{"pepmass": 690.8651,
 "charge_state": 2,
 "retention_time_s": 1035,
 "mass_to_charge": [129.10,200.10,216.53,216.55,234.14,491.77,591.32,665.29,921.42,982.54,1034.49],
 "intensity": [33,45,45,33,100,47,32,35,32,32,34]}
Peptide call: AQAQHEAGQLLSK
Match probability: 99%
Close rivals: nothing close
Theoretical neutral mass: 1379.7157 Da | Error: -0.1 ppm | Bonds covered: 6 of 12 | Neutral mass: 1379.716 Da | Order taken from the database: A1-Q2, A3-Q4, H5-E6, A7-Q9, S12-K13
Annotated peaks:
234.14 → y2
982.54 → y9
491.77 → y9++
591.32 → y11++
200.10 → b2
665.29 → b6
921.42 → b9
1034.49 → b10
129.10 → y1-H2O

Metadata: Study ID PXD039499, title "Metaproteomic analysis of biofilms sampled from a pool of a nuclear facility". Bead-beating extraction, short SDS-PAGE band, reduction and alkylation, trypsin digestion; nanoLC on C18, 60 min gradient, Q Exactive HF data-dependent top20. Experimental condition: organism: biofilm bacterial community (Sphingomonas, Caulobacter, Acidovorax); material: biofilm scraped from pool wall; setting: storage pool for radioactive materials in a nuclear facility. Digestion: trypsin. Mass spectrometer used: Q Exactive HF.